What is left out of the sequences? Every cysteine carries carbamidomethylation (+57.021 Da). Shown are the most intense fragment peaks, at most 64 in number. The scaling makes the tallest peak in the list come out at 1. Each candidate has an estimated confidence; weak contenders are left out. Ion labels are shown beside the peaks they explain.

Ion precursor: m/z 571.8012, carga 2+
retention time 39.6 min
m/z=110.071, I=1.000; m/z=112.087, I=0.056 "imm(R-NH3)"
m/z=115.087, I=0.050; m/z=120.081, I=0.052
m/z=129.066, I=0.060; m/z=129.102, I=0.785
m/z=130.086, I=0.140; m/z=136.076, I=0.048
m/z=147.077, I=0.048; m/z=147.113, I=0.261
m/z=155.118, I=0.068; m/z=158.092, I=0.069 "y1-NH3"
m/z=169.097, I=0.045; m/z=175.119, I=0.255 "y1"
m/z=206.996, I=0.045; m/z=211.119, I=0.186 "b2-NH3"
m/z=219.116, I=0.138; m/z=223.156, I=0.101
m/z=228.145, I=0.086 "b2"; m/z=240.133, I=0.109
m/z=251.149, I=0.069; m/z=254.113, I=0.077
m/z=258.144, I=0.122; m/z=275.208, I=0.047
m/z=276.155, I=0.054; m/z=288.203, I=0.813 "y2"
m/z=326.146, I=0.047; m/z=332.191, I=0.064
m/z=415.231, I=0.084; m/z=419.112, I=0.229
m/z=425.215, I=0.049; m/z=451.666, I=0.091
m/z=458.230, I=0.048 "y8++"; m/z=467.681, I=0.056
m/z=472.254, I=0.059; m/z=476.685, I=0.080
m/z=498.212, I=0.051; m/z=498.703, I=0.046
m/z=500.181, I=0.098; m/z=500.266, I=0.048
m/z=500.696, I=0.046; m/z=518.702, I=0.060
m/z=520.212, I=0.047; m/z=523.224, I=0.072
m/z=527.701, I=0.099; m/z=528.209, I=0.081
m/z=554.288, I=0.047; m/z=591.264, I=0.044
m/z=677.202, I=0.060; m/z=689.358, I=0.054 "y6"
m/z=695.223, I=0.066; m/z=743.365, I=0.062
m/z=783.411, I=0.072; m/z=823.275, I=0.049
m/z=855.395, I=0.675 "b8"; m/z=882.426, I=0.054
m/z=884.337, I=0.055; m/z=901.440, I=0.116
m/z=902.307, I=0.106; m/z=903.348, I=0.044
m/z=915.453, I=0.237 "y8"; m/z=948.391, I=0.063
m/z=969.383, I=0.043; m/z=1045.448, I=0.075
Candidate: ARPETNADLR, highly likely
Modified residues: none
Theoretical neutral mass: 1141.5840 Da
Error: +3.4 ppm
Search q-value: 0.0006
Source protein: Nectin-2 (Nectin2, P32507)
Protein's organism: Mus musculus
Measured neutral mass: 1141.588 Da

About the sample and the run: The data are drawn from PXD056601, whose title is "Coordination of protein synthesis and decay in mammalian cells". This sample is of Mus musculus origin. Enzyme: trypsin. Instrument: Orbitrap Exploris 480; fragmentation: HCD.